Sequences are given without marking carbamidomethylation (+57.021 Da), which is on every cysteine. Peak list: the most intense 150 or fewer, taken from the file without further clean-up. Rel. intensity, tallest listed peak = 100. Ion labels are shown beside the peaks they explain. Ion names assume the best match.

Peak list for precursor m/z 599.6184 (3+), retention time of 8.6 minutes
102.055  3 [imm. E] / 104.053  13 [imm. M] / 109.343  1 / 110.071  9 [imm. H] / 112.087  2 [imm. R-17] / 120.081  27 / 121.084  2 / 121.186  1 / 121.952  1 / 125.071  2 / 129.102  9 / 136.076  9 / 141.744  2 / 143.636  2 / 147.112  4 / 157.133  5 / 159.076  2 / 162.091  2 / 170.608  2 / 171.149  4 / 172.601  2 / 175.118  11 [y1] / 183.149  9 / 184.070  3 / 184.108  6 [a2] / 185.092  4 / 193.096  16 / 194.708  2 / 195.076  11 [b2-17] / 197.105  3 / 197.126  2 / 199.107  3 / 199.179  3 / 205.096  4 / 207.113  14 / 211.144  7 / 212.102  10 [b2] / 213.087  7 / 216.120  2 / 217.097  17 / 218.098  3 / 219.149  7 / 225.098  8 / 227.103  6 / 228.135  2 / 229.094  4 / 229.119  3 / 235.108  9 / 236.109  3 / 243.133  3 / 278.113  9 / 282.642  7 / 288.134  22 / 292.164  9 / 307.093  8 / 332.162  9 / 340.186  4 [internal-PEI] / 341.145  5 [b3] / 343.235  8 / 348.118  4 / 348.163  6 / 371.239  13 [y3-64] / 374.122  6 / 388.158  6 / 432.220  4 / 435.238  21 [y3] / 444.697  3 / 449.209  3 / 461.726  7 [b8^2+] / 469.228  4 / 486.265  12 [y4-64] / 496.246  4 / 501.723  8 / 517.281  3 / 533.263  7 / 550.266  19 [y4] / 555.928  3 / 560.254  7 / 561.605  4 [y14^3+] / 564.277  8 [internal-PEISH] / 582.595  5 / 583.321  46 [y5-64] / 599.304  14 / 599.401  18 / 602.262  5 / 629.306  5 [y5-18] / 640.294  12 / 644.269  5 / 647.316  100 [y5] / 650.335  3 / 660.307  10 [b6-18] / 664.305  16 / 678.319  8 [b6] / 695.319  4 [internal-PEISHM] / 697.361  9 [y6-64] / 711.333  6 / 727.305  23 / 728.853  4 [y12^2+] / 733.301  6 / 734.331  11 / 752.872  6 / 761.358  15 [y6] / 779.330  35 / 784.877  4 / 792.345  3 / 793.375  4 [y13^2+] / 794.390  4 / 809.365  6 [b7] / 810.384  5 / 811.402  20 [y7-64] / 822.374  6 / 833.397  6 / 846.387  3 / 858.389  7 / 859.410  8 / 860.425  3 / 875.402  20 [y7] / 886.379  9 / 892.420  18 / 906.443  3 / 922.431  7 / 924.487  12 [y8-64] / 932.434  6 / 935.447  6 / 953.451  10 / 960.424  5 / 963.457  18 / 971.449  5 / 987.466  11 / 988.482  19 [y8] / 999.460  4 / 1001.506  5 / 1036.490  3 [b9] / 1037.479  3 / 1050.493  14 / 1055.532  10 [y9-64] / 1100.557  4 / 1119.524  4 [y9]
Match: NPEISHMLNNPDIM(ox)R, probability 99%
Molecular formula: C74H121N23O25S2; Monoisotopic mass: 1795.8345 Da; Precursor mass error: -0.6 ppm; Cleavages seen: 11 of 14; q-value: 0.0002; Measured neutral mass: 1795.833 Da

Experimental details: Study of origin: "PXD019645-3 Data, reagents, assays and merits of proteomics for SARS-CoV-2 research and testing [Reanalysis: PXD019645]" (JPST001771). Recorded for this sample: material: cells. Cleaved with trypsin. Acquisition was done on Orbitrap Fusion Lumos.